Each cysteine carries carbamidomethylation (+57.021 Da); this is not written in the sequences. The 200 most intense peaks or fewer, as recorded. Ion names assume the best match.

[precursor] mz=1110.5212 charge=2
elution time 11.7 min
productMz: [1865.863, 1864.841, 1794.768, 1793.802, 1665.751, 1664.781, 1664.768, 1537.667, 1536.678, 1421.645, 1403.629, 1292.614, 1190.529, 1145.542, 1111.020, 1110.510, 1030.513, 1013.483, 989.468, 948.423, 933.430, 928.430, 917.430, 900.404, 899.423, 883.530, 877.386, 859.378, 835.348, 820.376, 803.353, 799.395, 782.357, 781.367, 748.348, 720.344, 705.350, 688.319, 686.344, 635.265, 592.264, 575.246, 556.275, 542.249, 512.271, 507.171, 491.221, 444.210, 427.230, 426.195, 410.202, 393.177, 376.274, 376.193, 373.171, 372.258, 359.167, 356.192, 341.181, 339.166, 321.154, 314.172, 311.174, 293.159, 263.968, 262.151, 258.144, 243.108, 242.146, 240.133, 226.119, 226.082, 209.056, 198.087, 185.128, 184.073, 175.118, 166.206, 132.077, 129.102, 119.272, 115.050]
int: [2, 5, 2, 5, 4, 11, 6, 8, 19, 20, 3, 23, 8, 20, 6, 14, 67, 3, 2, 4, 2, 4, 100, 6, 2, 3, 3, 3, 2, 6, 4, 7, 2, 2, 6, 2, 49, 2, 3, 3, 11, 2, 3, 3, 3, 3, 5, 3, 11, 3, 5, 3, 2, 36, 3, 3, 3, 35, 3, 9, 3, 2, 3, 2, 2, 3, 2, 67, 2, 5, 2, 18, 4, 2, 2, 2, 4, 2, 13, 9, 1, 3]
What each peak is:
- 175.118: y1 +R
- 262.151: y2 +S
- 376.193: y3 +N
- 491.221: y4 +D
- 592.264: y5 +T
- 705.350: y6 +L
- 820.376: y7 +D
- 917.430: y8 +P
- 1030.513: y9 +I
- 1145.542: y10 +D
- 1292.614: y11 +F
- 1421.645: y12 +E
- 1536.678: y13 +D
- 1664.781: y14 +K
- 1793.802: y15 +E
- 1864.841: y16 +A
- 989.468: y17++ +L
- 243.108: b2 +NQ
- 356.192: b3 +L
- 427.230: b4 +A
- 556.275: b5 +E
- 799.395: b7 +KD
- 928.430: b8 +E
- 1190.529: b10 +FD
- 359.167: y3-NH3
- 575.246: y5-NH3
- 688.319: y6-NH3
- 803.353: y7-NH3
- 899.423: y8-H2O
- 900.404: y8-NH3
- 1013.483: y9-NH3
- 1403.629: y12-H2O
- 226.082: b2-NH3
- 339.166: b3-NH3
- 410.202: b4-NH3
- 782.357: b7-NH3
- 185.128: internal LA
- 240.133: internal EK-H2O
- 258.144: internal EK
- 314.172: internal LAE
- 373.171: internal EKD
- 444.210: internal AEKD
- 507.171: internal DEFD
Suggested sequence: NQLAEKDEFDIPDLTDNSR - confident, 99%
Mods: none
Formula: C93H146N26O37
Calculated monoisotopic mass: 2219.0342 Da
Mass error: -2.9 ppm
Share of listed intensity explained: 81%
Bond coverage: 17 of 18
Neutral mass: 2219.028 Da
Stretches of unproven order: N1-Q2

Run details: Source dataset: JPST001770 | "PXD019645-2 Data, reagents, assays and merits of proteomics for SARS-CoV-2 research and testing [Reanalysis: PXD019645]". Cleaved with trypsin. Data were collected on Orbitrap Fusion Lumos.